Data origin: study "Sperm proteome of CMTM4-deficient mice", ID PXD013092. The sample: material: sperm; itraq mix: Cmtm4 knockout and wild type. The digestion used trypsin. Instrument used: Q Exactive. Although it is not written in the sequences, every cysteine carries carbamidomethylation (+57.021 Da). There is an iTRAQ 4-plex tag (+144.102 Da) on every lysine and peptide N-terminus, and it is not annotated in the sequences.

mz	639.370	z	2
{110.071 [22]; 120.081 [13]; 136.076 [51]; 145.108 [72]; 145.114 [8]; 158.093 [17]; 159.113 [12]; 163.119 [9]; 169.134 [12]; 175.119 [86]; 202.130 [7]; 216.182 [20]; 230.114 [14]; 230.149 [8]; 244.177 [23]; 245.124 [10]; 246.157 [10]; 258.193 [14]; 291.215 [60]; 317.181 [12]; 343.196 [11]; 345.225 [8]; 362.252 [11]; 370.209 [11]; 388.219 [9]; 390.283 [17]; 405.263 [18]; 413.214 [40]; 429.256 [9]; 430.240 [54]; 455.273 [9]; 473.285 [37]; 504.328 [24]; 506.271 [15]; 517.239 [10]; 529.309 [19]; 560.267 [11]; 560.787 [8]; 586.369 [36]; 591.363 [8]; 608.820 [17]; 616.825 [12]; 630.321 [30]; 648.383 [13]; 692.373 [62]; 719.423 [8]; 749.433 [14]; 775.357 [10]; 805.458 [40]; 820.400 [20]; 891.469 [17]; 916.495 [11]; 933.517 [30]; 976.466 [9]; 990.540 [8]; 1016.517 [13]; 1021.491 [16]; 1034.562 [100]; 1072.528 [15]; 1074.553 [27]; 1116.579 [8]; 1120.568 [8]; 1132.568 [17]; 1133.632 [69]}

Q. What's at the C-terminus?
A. Arginine, R.

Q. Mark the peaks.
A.
ion	m/z
Imm-Y	136.076
tag ion	145.108
y1-NH3	158.093
y1	175.119
a1	216.182
internal TQ	230.114
b1	244.177
y2-NH3	245.124
internal TQL	343.196
b2	345.225
y4-NH3	413.214
y4	430.240
b3-H2O	455.273
b3	473.285
y5	529.309
b4	586.369
y6	692.373
b5	749.433
y7	805.458
y8-NH3	916.495
y8	933.517
y9	1034.562

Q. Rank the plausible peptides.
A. VTQLYVPASR
Conf.: 0.99
Not ruled out: none

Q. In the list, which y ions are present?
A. y1, y4, y5, y6, y7, y8 and y9.